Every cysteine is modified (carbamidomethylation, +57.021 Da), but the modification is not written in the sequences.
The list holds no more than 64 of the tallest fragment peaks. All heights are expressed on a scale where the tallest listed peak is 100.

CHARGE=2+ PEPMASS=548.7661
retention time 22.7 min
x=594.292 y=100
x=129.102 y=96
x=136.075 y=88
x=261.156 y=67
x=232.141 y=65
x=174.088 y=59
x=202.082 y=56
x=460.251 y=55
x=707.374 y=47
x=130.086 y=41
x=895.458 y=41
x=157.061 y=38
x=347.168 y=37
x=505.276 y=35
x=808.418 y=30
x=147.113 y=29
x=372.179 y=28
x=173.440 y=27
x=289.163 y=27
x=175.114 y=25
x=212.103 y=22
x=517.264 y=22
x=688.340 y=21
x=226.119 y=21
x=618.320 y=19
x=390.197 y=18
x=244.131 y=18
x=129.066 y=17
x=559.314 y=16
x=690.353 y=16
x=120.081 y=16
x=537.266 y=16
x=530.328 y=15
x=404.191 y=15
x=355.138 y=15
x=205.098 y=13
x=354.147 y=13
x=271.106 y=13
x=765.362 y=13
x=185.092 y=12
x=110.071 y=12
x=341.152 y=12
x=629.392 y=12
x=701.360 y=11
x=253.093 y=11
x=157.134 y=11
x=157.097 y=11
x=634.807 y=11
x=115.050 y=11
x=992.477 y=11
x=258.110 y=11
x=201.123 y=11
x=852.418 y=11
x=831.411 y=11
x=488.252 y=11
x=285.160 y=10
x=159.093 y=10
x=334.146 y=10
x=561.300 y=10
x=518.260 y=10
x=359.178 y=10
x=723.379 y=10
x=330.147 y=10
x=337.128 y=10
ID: NSSTLGFENK (very high, 99%)
PTMs: none; Molecular formula: C46H73N13O18; Precursor error: -1.8 ppm; Bond coverage: 8 of 9; From protein: Hep/Hag repeat protein (HMPREF0397_1721, D5RET6); Protein positions: 134-143; Organism: Fusobacterium nucleatum; Order taken from the database: N1-S2
Interpreted peaks:
ion	m/z
y1+	147.113
y2+	261.156
y3+	390.197
y4+	537.266
y5+	594.292
y6+	707.374
y7+	808.418
y8+	895.458
b2+	202.082
y1-H2O+	129.102
y1-NH3+	130.086
y2-NH3+	244.131
y6-NH3+	690.353
b3-H2O+	271.106
a2+	174.088
immonium F	120.081

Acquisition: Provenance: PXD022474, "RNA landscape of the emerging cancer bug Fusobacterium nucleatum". The sample derives from Fusobacterium nucleatum subsp. nucleatum ATCC 23726. Sample details: strain: ATCC 23726. Digestion was done with trypsin. The fragmentation method was HCD, and the measurements were made on Orbitrap Fusion.